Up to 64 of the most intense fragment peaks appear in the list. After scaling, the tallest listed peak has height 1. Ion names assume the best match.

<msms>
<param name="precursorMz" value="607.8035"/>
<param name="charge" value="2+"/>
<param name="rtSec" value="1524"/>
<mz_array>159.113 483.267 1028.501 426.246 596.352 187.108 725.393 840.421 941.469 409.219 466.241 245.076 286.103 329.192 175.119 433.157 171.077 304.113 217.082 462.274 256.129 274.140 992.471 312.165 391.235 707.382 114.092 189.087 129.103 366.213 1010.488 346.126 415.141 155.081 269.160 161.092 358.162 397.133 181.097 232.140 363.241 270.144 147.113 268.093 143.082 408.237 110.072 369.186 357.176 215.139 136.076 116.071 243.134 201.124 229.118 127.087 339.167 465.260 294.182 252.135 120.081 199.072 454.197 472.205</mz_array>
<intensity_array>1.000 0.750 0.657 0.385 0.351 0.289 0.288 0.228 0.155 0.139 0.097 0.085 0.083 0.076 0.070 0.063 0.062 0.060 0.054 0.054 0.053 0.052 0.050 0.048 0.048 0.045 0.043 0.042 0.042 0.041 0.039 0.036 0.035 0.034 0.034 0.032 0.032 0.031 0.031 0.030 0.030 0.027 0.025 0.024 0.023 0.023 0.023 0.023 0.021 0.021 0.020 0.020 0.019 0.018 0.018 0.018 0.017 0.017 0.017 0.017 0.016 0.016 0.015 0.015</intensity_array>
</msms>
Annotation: 175.119 -> y_1, 232.140 -> y_2, 329.192 -> y_3, 426.246 -> y_4, 483.267 -> y_5, 596.352 -> y_6, 725.393 -> y_7, 840.421 -> y_8, 941.469 -> y_9, 1028.501 -> y_10, 187.108 -> b_2, 274.140 -> b_3, 312.165 -> y_3-NH3, 408.237 -> y_4-H2O, 409.219 -> y_4-NH3, 466.241 -> y_5-NH3, 707.382 -> y_7-H2O, 1010.488 -> y_10-H2O, 256.129 -> b_3-H2O, 357.176 -> b_4-H2O, 472.205 -> b_5-H2O, 159.113 -> a_2, 127.087 -> int. GP-CO, 155.081 -> int. GP, 161.092 -> int. ST-CO, 171.077 -> int. ST-H2O, 189.087 -> int. ST, 199.072 -> int. TD-H2O, 215.139 -> int. EL-CO, 217.082 -> int. TD, 243.134 -> int. EL, 245.076 -> int. DE, 252.135 -> int. GPP, 286.103 -> int. STD-H2O, 304.113 -> int. STD, 346.126 -> int. TDE, 358.162 -> int. DEL, 433.157 -> int. STDE
Possible identities:
1. SVSTDELGPPGR 99%
Formula: C50H83N15O20
Error: -1.2 ppm
Intensity explained: 88%
Backbone bonds with an ion: 10 of 11
Neutral mass: 1213.592 Da
Order taken from the database: S1-V2

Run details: Sample details: run type: standard. Note that fragmentation was by HCD. These are synthetic peptides, not a digest.